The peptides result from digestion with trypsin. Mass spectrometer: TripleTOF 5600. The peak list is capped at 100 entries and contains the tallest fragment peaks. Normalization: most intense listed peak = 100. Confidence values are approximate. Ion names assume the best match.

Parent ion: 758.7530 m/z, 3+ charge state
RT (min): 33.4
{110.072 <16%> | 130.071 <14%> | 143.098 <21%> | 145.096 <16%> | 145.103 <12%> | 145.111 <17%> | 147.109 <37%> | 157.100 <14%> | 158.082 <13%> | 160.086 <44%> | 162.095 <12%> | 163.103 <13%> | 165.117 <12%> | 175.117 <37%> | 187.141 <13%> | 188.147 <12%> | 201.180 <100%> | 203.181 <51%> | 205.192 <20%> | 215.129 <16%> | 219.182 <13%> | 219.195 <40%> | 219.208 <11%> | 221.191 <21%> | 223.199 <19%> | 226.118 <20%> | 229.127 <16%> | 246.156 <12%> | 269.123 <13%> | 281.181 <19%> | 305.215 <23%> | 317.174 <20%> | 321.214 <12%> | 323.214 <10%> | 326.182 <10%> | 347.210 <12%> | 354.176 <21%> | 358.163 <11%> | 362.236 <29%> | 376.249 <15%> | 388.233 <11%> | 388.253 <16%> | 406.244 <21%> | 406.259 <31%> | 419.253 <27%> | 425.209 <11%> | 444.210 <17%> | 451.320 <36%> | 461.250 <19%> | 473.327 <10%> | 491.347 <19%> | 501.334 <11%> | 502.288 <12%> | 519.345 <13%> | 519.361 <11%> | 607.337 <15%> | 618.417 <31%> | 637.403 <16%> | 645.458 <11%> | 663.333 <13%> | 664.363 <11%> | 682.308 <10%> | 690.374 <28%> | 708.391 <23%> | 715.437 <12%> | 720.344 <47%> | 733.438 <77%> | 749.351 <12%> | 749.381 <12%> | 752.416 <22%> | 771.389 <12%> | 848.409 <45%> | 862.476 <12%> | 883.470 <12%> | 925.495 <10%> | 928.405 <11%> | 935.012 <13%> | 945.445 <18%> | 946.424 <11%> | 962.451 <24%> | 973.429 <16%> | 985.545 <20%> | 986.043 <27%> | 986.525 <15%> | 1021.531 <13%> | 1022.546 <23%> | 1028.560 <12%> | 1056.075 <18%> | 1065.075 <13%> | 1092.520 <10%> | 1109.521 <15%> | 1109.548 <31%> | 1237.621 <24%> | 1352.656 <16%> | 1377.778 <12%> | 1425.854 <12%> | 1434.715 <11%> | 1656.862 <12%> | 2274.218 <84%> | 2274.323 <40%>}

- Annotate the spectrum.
  175.117	y1
229.127	y2-NH3
246.156	y2
305.215	intact tag
347.210	y3
406.259	b1
461.250	y4
491.347	a2
501.334	b2-H2O
519.345	b2
618.417	b3
663.333	y6
715.437	b4-H2O
720.344	y7
733.438	b4
848.409	y8
935.012	y14++
962.451	y9
1109.521	y10
1656.862	y12

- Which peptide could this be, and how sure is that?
  1) [+304.2054]-TLVDK[+304.2054]FNQGMANTAR (firm, 99%)